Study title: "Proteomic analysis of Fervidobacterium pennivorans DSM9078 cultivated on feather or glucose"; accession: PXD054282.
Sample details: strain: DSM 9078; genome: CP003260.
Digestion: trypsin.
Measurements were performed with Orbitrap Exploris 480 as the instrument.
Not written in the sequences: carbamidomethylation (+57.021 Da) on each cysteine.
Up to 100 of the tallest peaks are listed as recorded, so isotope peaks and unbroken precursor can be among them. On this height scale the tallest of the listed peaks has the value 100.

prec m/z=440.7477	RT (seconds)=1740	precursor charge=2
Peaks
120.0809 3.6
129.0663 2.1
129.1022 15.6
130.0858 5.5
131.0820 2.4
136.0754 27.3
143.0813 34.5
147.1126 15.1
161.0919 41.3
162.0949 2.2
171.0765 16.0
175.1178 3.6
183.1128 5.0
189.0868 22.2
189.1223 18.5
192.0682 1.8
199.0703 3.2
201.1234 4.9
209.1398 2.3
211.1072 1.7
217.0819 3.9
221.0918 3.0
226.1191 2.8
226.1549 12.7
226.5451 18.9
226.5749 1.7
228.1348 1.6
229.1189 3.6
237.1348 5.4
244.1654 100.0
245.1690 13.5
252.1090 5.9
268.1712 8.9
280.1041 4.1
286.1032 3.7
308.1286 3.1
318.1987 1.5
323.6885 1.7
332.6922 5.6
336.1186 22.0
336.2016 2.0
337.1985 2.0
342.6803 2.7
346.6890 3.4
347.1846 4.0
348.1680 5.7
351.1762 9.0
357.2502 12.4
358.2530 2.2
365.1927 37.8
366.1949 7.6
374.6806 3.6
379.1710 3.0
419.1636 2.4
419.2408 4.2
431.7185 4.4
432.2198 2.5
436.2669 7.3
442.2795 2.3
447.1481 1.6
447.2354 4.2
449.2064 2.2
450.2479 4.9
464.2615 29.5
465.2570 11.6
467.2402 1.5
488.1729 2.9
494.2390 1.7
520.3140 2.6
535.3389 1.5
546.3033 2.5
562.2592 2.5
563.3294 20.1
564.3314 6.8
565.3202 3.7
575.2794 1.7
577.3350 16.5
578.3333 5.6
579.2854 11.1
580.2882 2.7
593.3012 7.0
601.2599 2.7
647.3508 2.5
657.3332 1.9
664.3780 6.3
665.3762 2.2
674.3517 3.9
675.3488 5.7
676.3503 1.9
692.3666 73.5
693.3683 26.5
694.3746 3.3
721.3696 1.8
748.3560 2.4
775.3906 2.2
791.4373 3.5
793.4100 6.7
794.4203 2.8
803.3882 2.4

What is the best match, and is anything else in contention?
1. INHVVEVA (prob. 98%)

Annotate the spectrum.
b6 (692.3666); b3 (365.1927); b4 (464.2615); b6 isotope (693.3683); b5 (563.3294); y2 (189.1223); internal NHV (351.1762); b3 isotope (366.1949); a4 (436.2669); b5 isotope (564.3314); a6 (664.3780); b3-NH3 (348.1680); b6-NH3 (675.3488); internal NHVV (450.2479); b4-NH3 (447.2354); b3-H2O (347.1846); b6-H2O (674.3517); b7 (791.4373); b6²⁺ (346.6890); b6 2nd isotope (694.3746); b5-NH3 (546.3033); a6 isotope (665.3762); internal HVV (336.2016); a3 (337.1985); b6-NH3 isotope (676.3503); b2-NH3 (211.1072); b2 (228.1348)

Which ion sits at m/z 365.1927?
The peak at m/z 365.1927 is b3: the first 3 residues (INH), charge 1+.

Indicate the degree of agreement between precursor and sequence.
Theory gives m/z 440.7480; the error is then -0.6 ppm.

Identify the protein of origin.
Methyl-accepting chemotaxis protein (Ferpe_0367, H9UAG4), residues 309 to 316.

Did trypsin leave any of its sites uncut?
None.